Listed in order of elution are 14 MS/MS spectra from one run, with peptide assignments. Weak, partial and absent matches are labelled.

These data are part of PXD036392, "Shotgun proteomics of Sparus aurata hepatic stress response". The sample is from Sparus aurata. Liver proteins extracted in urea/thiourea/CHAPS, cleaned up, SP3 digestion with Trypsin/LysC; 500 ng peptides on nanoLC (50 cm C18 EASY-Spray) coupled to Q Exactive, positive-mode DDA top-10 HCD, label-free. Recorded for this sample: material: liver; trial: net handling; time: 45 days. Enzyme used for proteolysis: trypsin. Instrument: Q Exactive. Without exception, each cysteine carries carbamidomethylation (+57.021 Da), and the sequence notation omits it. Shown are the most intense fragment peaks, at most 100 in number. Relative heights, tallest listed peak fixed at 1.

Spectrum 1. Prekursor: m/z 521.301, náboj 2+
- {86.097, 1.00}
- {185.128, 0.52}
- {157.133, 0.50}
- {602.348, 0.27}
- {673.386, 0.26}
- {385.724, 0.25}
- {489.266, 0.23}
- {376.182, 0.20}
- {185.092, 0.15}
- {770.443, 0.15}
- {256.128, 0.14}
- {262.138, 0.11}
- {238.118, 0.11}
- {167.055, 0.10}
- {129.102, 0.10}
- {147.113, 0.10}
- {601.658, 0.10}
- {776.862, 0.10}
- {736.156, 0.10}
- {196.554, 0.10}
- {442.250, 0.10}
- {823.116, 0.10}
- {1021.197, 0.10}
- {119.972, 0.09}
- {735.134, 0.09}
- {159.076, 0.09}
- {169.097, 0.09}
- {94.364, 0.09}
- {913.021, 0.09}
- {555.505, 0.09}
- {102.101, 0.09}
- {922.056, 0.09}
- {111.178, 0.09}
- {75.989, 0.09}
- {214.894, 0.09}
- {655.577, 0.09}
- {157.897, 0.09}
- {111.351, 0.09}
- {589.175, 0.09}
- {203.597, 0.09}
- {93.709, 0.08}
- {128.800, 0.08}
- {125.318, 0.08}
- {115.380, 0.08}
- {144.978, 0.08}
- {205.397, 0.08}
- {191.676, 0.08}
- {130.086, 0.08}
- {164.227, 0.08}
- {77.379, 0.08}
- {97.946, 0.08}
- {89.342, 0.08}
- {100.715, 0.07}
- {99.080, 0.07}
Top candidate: LASPAILNDK (0.99)
Explained intensity: 58%
Measured neutral mass: 1040.587 Da
Peak assignments: 86.097 is L/I immonium | 185.128 is b2 | 157.133 is a2 | 602.348 is y5 | 673.386 is y6 | 385.724 is y7++ | 489.266 is y4 | 376.182 is y3 | 185.092 is int(SP) | 770.443 is y7 | 256.128 is int(ASP) | 262.138 is y2 | 238.118 is int(ASP-H2O) | 129.102 is y1-H2O | 147.113 is y1 | 159.076 is int(AS) | 169.097 is int(PA) | 130.086 is y1-NH3

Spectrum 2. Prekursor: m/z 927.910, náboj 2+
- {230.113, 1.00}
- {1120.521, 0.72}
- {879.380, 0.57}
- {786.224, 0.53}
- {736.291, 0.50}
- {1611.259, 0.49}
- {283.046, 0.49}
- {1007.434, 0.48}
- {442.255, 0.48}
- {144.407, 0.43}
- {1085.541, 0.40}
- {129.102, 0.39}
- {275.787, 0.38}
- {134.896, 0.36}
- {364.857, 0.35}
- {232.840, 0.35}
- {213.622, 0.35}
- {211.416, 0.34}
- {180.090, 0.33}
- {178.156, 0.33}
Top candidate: TQFDQDLQNCNALCK (0.90)
Explained intensity: 34%
Measured neutral mass: 1853.805 Da
Peak assignments: 230.113 is b2 | 1120.521 is y9 | 879.380 is y7 | 1007.434 is y8 | 129.102 is y1-H2O

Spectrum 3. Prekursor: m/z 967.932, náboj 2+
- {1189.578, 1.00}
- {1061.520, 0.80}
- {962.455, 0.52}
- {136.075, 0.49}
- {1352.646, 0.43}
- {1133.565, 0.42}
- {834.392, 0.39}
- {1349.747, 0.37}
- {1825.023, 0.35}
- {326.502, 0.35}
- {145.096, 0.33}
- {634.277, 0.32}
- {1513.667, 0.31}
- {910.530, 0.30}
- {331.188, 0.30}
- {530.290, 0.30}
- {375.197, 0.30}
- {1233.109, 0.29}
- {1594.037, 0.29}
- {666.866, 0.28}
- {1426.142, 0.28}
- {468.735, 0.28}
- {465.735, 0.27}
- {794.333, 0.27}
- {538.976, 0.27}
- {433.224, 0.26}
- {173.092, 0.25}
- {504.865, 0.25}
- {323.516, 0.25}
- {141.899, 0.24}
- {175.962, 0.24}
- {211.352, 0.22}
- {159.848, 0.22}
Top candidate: TAYSCYGAVQSLSGDAER (0.90)
Explained intensity: 42%
Measured neutral mass: 1933.849 Da
Peak assignments: 1189.578 is y12 | 1061.520 is y10 | 962.455 is y9 | 136.075 is Y immonium | 1352.646 is y13 | 834.392 is y8 | 145.096 is a2 | 634.277 is y6 | 375.197 is y3 | 173.092 is b2

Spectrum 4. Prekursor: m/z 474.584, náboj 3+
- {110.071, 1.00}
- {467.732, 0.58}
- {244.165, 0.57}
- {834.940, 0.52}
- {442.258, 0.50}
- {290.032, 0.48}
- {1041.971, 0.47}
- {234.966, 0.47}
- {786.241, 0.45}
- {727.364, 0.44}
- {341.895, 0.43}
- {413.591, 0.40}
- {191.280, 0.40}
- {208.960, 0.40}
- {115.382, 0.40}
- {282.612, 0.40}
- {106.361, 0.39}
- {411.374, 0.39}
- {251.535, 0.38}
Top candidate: HVDNFLHAIMPK (0.60)
Measured neutral mass: 1420.730 Da
Peak assignments: 110.071 is H immonium | 467.732 is b8++ | 244.165 is y2

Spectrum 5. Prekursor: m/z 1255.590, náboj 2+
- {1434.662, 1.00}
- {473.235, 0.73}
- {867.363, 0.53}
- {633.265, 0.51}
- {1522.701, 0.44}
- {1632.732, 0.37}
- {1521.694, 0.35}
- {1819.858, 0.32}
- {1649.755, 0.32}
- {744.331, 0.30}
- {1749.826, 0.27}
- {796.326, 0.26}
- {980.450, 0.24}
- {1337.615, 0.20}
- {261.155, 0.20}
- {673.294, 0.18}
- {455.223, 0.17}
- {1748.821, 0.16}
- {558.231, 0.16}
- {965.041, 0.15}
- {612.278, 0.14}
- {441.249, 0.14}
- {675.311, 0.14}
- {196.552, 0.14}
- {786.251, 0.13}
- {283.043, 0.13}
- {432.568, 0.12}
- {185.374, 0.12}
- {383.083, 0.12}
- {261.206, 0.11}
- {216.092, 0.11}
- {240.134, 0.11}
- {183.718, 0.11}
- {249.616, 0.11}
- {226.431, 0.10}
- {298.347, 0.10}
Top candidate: SVSGCSLAVQSPGGSGVLAYCPDGGK (0.90)
Explained intensity: 74%
Measured neutral mass: 2509.165 Da
Peak assignments: 1434.662 is y15 | 473.235 is y5 | 867.363 is y8 | 633.265 is y6 | 1522.701 is y16 isotope | 1632.732 is y17-NH3 | 1521.694 is y16 | 1819.858 is y19 | 1649.755 is y17 | 744.331 is b8-H2O | 1749.826 is y18 isotope | 796.326 is y7 | 980.450 is y9 | 1337.615 is y14 | 261.155 is y3 | 673.294 is b7-H2O | 455.223 is y5-H2O | 1748.821 is y18

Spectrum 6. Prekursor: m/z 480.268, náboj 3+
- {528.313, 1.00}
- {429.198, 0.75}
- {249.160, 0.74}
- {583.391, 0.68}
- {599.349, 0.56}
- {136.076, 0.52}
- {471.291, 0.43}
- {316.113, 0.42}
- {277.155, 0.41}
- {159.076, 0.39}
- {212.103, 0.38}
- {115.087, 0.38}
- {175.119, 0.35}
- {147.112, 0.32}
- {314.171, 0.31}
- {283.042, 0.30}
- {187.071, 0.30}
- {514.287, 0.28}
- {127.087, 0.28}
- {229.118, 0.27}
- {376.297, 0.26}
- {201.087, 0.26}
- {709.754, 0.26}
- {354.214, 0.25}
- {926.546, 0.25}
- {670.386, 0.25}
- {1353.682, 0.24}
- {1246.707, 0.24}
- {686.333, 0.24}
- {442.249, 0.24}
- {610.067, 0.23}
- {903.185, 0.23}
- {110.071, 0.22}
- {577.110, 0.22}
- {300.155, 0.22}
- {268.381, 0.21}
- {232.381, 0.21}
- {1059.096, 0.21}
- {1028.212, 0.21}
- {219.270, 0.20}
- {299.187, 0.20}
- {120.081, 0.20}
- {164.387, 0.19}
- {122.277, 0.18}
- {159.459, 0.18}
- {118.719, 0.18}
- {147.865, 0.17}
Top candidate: IDAELLNAAGPNLK (0.99)
Explained intensity: 30%
Measured neutral mass: 1437.782 Da
Peak assignments: 528.313 is y5 | 429.198 is b4 | 599.349 is y6 | 471.291 is y4 | 316.113 is int(DAE) | 147.112 is y1 | 314.171 is int(AEL) | 229.118 is b2 | 670.386 is y7 | 300.155 is b3

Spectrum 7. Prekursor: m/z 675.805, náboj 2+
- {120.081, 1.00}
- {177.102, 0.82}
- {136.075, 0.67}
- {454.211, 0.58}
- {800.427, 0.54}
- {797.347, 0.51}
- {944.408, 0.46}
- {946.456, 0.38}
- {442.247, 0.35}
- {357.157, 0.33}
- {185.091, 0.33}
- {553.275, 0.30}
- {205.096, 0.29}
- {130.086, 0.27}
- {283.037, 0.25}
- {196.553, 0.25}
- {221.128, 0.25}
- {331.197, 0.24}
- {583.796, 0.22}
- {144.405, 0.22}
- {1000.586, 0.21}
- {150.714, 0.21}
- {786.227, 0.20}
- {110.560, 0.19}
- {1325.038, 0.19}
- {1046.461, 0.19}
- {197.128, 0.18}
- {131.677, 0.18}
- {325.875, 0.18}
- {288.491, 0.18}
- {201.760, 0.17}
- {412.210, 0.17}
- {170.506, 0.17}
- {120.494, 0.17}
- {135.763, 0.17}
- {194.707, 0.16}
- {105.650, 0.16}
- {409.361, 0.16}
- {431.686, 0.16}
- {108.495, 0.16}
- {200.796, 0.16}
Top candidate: GFTTFDEVCFK (0.99)
Explained intensity: 35%
Measured neutral mass: 1349.595 Da
Peak assignments: 120.081 is F immonium | 177.102 is a2 | 454.211 is y3 | 797.347 is y6 | 944.408 is y7 | 553.275 is y4 | 205.096 is b2 | 130.086 is y1-NH3

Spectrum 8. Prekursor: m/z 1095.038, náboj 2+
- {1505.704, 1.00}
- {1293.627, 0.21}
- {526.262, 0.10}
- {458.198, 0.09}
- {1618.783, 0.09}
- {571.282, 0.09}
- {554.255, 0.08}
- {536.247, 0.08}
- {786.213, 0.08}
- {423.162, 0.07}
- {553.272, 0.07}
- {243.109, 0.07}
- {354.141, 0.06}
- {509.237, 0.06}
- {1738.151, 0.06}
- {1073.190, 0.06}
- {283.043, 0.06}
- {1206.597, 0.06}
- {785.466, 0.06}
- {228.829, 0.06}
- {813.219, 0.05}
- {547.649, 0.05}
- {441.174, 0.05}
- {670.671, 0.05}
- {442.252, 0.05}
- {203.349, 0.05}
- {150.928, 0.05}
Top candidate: SQGNALIPDSPAEQALMYQR (0.90)
Explained intensity: 63%
Measured neutral mass: 2188.061 Da
Peak assignments: 1505.704 is y13 | 1293.627 is y11 | 458.198 is b5 | 1618.783 is y14 | 571.282 is b6 | 554.255 is b6-NH3 | 553.272 is b6-H2O | 243.109 is int(GNA) | 1206.597 is y10 | 441.174 is b5-NH3

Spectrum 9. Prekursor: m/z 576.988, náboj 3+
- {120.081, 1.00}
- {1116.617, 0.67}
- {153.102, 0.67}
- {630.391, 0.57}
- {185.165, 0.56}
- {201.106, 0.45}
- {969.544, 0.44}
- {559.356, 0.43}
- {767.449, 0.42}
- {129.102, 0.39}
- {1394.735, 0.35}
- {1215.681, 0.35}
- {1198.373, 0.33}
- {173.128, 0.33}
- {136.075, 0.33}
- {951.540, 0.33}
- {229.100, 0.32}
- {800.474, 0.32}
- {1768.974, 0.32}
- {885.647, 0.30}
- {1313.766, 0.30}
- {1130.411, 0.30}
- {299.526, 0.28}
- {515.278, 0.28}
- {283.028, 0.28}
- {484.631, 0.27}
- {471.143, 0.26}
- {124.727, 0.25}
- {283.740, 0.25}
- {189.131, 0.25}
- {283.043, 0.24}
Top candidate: IPMATVFTTHATLLGR (0.90)
Explained intensity: 36%
Measured neutral mass: 1727.942 Da
Peak assignments: 120.081 is F immonium | 1116.617 is y10 | 630.391 is y6 | 969.544 is y9 | 559.356 is y5 | 767.449 is y7 | 1215.681 is y11 | 951.540 is y9-H2O

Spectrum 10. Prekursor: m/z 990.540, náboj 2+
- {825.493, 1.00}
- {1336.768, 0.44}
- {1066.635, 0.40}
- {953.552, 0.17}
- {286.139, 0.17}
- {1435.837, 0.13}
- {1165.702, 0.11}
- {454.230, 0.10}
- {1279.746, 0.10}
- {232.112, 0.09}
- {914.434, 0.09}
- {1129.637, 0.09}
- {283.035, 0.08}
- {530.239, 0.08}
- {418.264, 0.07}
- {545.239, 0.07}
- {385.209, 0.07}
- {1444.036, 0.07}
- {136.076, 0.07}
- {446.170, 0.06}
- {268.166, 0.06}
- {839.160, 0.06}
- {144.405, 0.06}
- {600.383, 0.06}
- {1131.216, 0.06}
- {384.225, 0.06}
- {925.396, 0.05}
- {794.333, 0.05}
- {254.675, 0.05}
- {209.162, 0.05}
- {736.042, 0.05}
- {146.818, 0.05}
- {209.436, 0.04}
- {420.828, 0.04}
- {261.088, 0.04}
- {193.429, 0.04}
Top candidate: LGDVCVGNVLQPGAGALLAR (0.99)
Explained intensity: 66%
Measured neutral mass: 1979.065 Da
Peak assignments: 825.493 is y9 | 1336.768 is y14 | 1066.635 is y11 | 953.552 is y10 | 286.139 is b3 | 1435.837 is y15 | 1165.702 is y12 | 1279.746 is y13 | 914.434 is b9 | 545.239 is b5 | 385.209 is b4 | 600.383 is y6 | 384.225 is int(GNVL)

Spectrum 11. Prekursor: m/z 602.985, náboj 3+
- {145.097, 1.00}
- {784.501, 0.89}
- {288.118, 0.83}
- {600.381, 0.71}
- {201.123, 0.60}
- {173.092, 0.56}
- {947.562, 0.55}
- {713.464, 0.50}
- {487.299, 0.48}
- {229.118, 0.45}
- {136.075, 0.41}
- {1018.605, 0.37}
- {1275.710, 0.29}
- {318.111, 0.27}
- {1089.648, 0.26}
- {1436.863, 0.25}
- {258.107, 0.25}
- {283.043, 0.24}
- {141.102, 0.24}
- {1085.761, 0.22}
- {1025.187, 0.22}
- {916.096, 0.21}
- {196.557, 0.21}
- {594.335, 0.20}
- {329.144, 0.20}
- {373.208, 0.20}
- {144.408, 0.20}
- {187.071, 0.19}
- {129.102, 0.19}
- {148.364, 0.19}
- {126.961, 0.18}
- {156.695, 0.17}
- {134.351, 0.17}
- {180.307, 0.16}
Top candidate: TADIMADAAYAILSRPK (0.99)
Explained intensity: 75%
Measured neutral mass: 1805.933 Da
Peak assignments: 145.097 is a2 | 784.501 is y7 | 288.118 is b3 | 600.381 is y5 | 201.123 is int(LS) | 173.092 is b2 | 947.562 is y8 | 713.464 is y6 | 487.299 is y4 | 229.118 is int(DI) | 136.075 is Y immonium | 1018.605 is y9 | 1275.710 is y12 | 318.111 is int(MAD) | 1089.648 is y10 | 258.107 is int(ADA) | 329.144 is int(ADAA) | 187.071 is int(AD) | 129.102 is y1-H2O

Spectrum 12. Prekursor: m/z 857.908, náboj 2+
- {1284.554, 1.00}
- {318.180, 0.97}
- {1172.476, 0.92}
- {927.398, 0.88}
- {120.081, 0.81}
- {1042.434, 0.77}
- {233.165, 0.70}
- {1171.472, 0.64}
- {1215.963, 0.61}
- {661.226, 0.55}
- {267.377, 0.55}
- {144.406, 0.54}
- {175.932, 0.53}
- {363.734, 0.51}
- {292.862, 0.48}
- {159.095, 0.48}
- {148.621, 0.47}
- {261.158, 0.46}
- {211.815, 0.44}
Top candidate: LFGLLEDYCSDQVR (0.90)
Explained intensity: 58%
Measured neutral mass: 1713.801 Da
Peak assignments: 1284.554 is y10 | 318.180 is b3 | 1172.476 is y9 isotope | 927.398 is y7 | 120.081 is F immonium | 1042.434 is y8 | 233.165 is a2 | 1171.472 is y9 | 261.158 is b2

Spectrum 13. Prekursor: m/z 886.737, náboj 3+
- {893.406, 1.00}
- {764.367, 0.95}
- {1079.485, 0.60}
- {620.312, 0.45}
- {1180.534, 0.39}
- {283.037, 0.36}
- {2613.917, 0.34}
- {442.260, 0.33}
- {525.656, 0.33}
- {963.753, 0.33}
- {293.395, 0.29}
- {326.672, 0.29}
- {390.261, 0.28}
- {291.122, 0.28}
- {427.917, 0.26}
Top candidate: MELGNLYSPEACLTWEGSPYQGR (0.60)
Measured neutral mass: 2657.189 Da
Peak assignments: 893.406 is y8 | 764.367 is y7 | 1079.485 is y9 | 620.312 is y5 | 1180.534 is y10

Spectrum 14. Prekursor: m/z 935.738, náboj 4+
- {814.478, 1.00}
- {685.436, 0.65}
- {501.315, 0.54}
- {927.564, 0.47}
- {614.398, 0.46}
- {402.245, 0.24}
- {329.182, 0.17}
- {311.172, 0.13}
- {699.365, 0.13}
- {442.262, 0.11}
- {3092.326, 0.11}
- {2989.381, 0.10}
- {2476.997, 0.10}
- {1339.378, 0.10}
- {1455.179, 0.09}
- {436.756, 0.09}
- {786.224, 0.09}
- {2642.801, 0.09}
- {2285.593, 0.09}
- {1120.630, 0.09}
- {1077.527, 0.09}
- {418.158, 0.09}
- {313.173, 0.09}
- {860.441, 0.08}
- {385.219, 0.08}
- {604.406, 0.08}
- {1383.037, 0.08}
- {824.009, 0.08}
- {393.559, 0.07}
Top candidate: ISQIQEYVDYNGGPGVQHIALNTSDIIEAIVNLR (0.90)
Explained intensity: 73%
Measured neutral mass: 3738.923 Da
Peak assignments: 814.478 is y7 | 685.436 is y6 | 501.315 is y4 | 927.564 is y8 | 614.398 is y5 | 402.245 is y3 | 329.182 is b3 | 311.172 is b3-H2O | 699.365 is b6 | 442.262 is b4 | 418.158 is int(NTSD) | 385.219 is y3-NH3